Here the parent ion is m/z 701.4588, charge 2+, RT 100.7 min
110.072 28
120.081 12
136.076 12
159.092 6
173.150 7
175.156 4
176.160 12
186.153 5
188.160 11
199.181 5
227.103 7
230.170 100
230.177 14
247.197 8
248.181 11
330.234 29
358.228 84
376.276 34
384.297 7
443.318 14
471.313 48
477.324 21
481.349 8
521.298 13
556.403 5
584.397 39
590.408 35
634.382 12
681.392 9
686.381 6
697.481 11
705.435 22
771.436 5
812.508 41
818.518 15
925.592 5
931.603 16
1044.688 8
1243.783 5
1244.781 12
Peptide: (+229.16)-QILIDLTK(+229.16), probability 99%
PTMs: a TMT 6/10/11-plex tag on the N-terminus and a TMT 6/10/11-plex tag on K8 | Elemental formula: C59[13C]8H118N12[15N]2O17 | Mass error: +1.6 ppm | Share of listed intensity explained: 71% | Source protein: Hexokinase HKDC1 (HKDC1, Q2TB90) | Measured neutral mass: 1400.903 Da
Fragment assignments:
230.17	tag ion
330.23	a1
358.23	b1
376.28	y1
443.32	a2
471.31	b2
477.32	y2
556.40	a3
584.40	b3
590.41	y3
697.48	b4
705.44	y4
812.51	b5
818.52	y5
925.59	b6
931.60	y6
1044.69	y7

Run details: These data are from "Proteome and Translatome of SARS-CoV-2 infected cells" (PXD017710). The origin of the sample is Homo sapiens. The sample: run type: fraction series; material: cells; fraction: 6. Proteins were subjected to digestion with trypsin. Spectra from Q Exactive HF, fragmentation method HCD.